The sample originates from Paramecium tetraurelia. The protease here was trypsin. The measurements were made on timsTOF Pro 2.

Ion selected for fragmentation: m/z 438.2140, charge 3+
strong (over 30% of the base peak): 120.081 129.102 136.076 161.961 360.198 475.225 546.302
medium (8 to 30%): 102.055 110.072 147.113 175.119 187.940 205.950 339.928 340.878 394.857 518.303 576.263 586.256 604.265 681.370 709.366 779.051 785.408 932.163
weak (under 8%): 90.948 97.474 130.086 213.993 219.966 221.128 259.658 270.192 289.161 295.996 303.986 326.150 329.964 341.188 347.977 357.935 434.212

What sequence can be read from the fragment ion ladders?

Neutral mass 1311.620 Da (precursor m/z 438.2140, 3+).

y series (read from the C-terminus; start 19.018, water plus a proton):
y1 175.119: +156.101 = R
y2 289.161: +114.042 = N
y3 360.198: +71.037 = A
y4 475.225: +115.027 = D
y5 604.265: +129.040 = E
Spacing between the final y ion and MH+: 708.36 = a stretch that the mass alone does not identify

b ions, from the N-terminus, starting at a proton (1.007):
b2 270.192: +269.185 = a gap that could be L/I + R
b4 546.302: +276.110 = a gap that could be E + F
b5 709.366: +163.064 = Y

From these steps alone: <269.185><276.110>YEDANR.

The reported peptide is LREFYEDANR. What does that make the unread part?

269.185 Da is LR, whose residues add up to 269.185.
276.110 Da is EF, whose residues add up to 276.111.
Total: 1311.621 Da calculated, 1311.620 Da from the precursor.

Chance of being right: 99%
Assigned peaks: immonium Y 136.076 | immonium F 120.081 | y4 475.225 | b4 546.302 | y3 360.198 | b5 709.366 | y5 604.265 | y1 175.119 | a4 518.303 | immonium E 102.055 | y5-H2O 586.256 | a5 681.370 | y2 289.161 | b2 270.192